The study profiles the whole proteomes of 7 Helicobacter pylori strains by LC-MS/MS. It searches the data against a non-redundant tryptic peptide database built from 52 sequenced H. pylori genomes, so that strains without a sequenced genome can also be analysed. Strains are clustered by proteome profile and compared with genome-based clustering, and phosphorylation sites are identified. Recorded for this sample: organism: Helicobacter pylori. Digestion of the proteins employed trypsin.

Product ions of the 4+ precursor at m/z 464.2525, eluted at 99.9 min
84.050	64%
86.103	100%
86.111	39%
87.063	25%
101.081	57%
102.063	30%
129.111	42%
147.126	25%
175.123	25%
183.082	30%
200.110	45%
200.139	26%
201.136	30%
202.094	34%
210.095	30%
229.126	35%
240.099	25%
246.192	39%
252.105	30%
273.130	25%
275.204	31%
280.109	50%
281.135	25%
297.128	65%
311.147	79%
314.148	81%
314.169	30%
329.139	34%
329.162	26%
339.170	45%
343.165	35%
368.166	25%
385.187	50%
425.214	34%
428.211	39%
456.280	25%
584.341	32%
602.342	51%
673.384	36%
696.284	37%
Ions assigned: 602.342 y5; 673.384 y6; 314.148 b3; 385.187 b4; 456.280 y4-NH3; 584.341 y5-H2O; 297.128 b3-NH3; 368.166 b4-NH3; 696.284 b7-NH3; 314.169 internal-AEI; 428.211 internal-AEQV
Best match: NAQAQAEILNQAEQVVK
Probability: 90%
Molecular formula: C78H132N24O28 | Monoisotopic mass: 1852.9643 Da | Error: +8.9 ppm | Cleavages seen: 4 of 16 | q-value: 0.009 | Precursor neutral mass: 1852.981 Da | Order not fixed by the main ion series: N1-Q3, Q5-Q11, E13-K17